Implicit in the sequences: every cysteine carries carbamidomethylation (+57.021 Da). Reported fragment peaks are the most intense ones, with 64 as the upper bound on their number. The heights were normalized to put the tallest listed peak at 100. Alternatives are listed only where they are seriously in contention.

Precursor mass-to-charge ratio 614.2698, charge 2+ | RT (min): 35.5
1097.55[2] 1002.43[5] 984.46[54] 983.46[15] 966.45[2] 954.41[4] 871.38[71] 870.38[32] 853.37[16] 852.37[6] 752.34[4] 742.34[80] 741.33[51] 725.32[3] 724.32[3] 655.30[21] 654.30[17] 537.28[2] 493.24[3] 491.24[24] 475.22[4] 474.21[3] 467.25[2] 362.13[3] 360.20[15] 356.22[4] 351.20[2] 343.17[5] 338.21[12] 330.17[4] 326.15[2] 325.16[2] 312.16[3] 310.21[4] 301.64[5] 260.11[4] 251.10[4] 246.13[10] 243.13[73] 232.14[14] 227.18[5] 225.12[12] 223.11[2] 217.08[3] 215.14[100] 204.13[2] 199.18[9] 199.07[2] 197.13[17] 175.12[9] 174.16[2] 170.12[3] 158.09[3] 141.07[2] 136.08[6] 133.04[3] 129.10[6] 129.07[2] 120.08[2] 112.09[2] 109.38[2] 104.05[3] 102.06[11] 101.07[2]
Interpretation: CICEAGWFGK, very likely
Modified residues: only the fixed ones | Explained intensity: 5% | Bonds covered: 4 of 9 | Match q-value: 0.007 | Measured neutral mass: 1226.525 Da
Ion assignments: 102.06 [E immonium], 120.08 [F immonium], 129.10 [y1-H2O], 133.04 [a1], 204.13 [y2], 246.13 [a2], 351.20 [y3], 537.28 [y4], 954.41 [y8]
Probably co-isolated: ELLESYMQGR (2+, m/z 613.30): 175.12 [y1], 232.14 [y2], 243.13 [b2], 356.22 [b3], 360.20 [y3], 491.24 [y4], 654.30 [y5], 741.33 [y6], 870.38 [y7], 983.46 [y8]

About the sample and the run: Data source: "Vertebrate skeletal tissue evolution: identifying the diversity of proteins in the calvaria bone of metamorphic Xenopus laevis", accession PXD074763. Taxon: Xenopus laevis. The protease used was trypsin. MS2 spectra: HCD, acquired on Q Exactive HF-X.